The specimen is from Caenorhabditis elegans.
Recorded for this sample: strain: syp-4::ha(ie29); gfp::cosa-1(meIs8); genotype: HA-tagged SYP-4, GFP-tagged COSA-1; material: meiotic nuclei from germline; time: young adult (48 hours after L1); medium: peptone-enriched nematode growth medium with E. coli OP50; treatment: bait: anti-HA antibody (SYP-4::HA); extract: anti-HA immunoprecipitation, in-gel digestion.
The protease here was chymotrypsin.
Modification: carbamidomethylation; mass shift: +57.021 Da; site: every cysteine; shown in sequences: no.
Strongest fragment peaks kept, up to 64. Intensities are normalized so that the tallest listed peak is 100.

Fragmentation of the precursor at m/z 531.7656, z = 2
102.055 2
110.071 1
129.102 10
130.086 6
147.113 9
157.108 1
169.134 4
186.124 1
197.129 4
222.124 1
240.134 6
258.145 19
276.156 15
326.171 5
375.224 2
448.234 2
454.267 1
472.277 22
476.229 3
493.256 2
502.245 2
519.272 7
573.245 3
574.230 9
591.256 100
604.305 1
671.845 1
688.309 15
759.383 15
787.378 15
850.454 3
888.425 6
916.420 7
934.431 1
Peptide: RSTMDPVEK 0.99
Precursor mass error: -0.8 ppm; Share of listed intensity explained: 91%; Bonds covered: 5 of 8; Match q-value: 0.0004; Protein: Heat shock protein hsp-1 (hsp-1, P09446); Species: Caenorhabditis elegans; Cleavage: one end was not made by the enzyme; Residues whose order the peaks leave open: R1-M4
Fragment matches: 102.055 = imm E | 129.102 = y1-H2O | 130.086 = y1-NH3 | 147.113 = y1 | 169.134 = int. PV-CO | 197.129 = int. PV | 258.145 = y2-H2O | 276.156 = y2 | 326.171 = int. PVE | 375.224 = y3 | 448.234 = a4 | 454.267 = y4-H2O | 472.277 = y4 | 476.229 = b4 | 573.245 = b5-H2O | 574.230 = b5-NH3 | 591.256 = b5 | 688.309 = b6 | 759.383 = a7 | 787.378 = b7 | 888.425 = a8 | 916.420 = b8